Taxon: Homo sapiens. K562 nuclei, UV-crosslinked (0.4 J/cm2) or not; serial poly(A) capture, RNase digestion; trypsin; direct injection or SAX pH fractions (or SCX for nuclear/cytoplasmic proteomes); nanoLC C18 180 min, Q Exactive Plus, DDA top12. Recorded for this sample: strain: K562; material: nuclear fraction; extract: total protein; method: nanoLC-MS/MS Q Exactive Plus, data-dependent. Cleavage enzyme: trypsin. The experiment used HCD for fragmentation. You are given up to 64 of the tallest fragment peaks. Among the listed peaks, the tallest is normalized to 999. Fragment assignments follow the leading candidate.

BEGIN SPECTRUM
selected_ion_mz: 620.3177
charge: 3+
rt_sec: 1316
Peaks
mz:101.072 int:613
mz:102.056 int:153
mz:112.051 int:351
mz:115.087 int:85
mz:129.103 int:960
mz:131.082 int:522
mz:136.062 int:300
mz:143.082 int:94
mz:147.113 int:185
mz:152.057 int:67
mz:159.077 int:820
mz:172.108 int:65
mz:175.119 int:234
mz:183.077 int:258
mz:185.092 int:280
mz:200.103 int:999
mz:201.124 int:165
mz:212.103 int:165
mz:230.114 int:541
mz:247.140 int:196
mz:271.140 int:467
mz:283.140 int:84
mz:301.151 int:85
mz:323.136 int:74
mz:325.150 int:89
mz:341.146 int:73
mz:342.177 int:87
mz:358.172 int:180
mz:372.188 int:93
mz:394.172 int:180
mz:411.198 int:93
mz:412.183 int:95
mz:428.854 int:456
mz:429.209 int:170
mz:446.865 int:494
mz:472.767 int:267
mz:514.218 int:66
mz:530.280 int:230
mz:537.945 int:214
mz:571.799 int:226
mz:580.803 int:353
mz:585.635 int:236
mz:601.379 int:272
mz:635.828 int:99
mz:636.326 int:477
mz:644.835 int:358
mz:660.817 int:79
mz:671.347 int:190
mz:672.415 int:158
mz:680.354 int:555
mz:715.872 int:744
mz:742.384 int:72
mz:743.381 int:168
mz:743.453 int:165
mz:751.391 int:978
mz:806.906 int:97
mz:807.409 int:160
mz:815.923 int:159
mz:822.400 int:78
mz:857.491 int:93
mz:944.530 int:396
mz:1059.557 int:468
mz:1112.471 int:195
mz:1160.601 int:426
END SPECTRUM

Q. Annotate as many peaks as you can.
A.
internal AQ: 200.103
y15²⁺: 751.391
b2: 159.077
y14²⁺: 715.872
Q immonium: 101.072
y13²⁺: 680.354
b3: 230.114
a2: 131.082
y12-NH3²⁺: 636.326
y10: 1059.557
internal AAQ: 271.140
y11: 1160.601
y9: 944.530
y12²⁺: 644.835
y11²⁺: 580.803
y5: 601.379
y9²⁺: 472.767
y1: 175.119
y10²⁺: 530.280
y11-H2O²⁺: 571.799
y13-H2O²⁺: 671.347
b4: 358.172
b5: 429.209
y7: 743.453
b3-H2O: 212.103
y16-NH3²⁺ 13C: 807.409
y6: 672.415
y12-H2O²⁺: 635.828
y16-NH3²⁺: 806.906
b5-NH3: 412.183
internal AA: 143.082
y8: 857.491
internal AAQT: 372.188
b5-H2O: 411.198
internal AAQA: 342.177
internal AA-CO: 115.087
internal AQT: 301.151
internal AQT-H2O: 283.140
b4-NH3: 341.146
y15-H2O²⁺: 742.384
internal AQ-CO: 172.108

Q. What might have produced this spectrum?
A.
1. SAAQAAAQTN[Deamidated]SNAAGKQLR: very strong